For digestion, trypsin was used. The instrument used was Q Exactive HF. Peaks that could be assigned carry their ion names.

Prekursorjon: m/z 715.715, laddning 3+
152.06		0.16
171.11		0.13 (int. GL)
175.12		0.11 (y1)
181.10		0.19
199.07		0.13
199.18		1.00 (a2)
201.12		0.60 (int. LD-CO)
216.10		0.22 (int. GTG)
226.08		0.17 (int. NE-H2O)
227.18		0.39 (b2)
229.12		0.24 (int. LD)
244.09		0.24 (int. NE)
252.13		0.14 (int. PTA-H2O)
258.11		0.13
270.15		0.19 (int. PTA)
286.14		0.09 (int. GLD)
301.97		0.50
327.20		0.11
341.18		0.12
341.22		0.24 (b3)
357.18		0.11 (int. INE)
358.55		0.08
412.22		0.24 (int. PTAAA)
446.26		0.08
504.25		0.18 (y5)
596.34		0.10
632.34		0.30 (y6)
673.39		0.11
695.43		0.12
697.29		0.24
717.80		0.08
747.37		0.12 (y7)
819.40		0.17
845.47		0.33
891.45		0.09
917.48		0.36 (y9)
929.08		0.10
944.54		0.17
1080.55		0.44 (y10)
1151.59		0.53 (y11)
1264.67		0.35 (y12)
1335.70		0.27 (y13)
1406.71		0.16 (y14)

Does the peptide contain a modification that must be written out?
No, nothing to report.

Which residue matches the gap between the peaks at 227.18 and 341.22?
The separation is 114.04, consistent with asparagine (N) at residue mass 114.04.

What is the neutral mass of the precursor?
The value is 2144.123 Da, the product of (m/z − 1.00728) and 3.

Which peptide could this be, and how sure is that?
IINEPTAAALAYGLDKGTGNR
Estimated confidence: 0.99

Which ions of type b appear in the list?
b2 and b3.

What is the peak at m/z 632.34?
The peak at m/z 632.34 comes from y6, that is, the last 6 residues (KGTGNR), charge 1+.

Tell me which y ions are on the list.
y1, y5, y6, y7, y9, y10, y11, y12, y13 and y14.